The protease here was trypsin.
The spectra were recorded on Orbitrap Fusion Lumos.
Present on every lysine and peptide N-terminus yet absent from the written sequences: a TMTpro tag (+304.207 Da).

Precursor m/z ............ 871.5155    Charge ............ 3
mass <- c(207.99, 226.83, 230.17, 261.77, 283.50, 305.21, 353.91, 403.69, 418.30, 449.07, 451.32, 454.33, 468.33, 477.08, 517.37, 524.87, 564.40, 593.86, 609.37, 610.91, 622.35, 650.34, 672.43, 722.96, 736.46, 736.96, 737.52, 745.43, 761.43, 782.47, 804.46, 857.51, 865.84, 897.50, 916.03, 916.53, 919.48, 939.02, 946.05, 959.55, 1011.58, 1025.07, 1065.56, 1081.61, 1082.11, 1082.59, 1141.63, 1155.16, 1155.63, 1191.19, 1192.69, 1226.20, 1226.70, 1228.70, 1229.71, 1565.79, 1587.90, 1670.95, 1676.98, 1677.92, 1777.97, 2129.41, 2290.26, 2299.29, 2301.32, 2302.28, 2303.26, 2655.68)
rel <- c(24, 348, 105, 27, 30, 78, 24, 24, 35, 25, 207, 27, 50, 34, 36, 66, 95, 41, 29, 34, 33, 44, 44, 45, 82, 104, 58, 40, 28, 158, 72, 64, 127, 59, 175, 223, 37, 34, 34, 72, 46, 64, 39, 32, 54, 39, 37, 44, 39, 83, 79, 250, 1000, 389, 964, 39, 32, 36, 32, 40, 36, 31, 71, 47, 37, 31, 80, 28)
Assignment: no peptide assigned